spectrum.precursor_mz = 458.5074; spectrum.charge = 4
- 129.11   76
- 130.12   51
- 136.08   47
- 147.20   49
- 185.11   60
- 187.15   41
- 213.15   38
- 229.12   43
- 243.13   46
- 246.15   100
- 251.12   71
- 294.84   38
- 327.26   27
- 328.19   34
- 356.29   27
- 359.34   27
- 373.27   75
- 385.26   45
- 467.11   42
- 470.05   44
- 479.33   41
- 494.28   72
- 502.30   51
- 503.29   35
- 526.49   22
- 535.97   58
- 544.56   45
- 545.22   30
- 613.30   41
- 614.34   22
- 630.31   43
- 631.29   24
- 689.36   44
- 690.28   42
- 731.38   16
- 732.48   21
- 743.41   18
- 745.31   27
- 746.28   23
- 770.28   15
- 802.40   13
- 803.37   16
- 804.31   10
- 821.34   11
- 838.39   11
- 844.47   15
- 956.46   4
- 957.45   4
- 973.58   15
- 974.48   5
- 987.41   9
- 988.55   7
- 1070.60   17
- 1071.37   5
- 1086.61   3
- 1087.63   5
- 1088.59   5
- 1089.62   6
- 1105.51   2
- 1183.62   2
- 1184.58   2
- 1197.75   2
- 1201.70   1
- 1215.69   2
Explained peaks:
147.20 y1+
502.30 y4+
630.31 y5+
743.41 y6+
844.47 y7+
973.58 y8+
1086.61 y9+
1215.69 y10+
251.12 b2+
479.33 b4+
745.31 b6+
373.27 b6++
987.41 b8+
494.28 b8++
545.22 b9++
1201.70 b10+
129.11 y1-H2O+
956.46 y8-NH3+
1197.75 y10-H2O+
1070.60 b9-H2O+
1183.62 b10-H2O+
974.48 y8+ iso1
1184.58 b10-H2O+ iso1
Peptide call: LHIDHEIETLQNKIK
Confidence in the match: 99%
PTMs: none
Error: +0.3 ppm
Share of listed intensity explained: 34%
Bond coverage: 10 of 14
Protein match: Extracellular sulfatase Sulf-2 (Sulf2, Q8CFG0)
Organism: Mus musculus
Observed mass: 1830.000 Da
Order taken from the database: L1-H2, I3-D4, N12-I14

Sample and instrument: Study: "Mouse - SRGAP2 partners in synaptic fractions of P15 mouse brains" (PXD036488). Sample organism: Mus musculus. Sample conditions: strain: Swiss; material: brain synaptic membrane fraction; time: postnatal day 15; extract: co-immunoprecipitation, on-bead tryptic digest. The peptides result from digestion with trypsin. The peptide ions were fragmented by HCD; the mass spectrometer was Orbitrap Fusion. The fragment scans are low resolution (about ±0.5 m/z).